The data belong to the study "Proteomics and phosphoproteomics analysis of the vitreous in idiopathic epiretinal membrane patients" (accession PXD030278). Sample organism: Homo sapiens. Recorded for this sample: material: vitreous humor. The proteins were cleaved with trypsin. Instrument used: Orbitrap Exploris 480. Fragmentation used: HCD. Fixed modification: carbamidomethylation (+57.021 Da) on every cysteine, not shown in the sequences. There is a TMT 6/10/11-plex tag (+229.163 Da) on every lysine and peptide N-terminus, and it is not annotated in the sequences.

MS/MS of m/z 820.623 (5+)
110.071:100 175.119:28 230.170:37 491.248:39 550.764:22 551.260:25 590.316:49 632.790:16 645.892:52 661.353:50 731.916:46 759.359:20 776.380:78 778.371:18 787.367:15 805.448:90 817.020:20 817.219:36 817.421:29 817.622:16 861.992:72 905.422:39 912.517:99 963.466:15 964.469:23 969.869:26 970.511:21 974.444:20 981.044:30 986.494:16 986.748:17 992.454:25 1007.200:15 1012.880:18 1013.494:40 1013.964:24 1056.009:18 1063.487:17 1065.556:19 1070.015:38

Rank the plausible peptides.
TCVADESAENCDKSLHTLFGDKLCTVATLR
Posterior probability: 99%

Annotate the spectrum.
110.071 (imm. H), 912.517 (y14(2+)), 805.448 (y12(2+)), 776.380 (b5), 861.992 (y13(2+)), 645.892 (y9(2+)), 661.353 (b4), 590.316 (b3), 731.916 (y11(2+)), 905.422 (b6), 491.248 (b2), 1070.015 (b15(2+)), 230.170 (whole tag), 817.219 (prec-17(5+)), 981.044 (y15(2+)), 817.421 (prec-17(5+) 13C), 175.119 (y1), 992.454 (b7), 759.359 (b16(3+)), 974.444 (b7-18), 817.020 (prec-18(5+)), 1065.556 (y24(3+)), 1063.487 (b8), 817.622 (prec-17(5+) 13C2)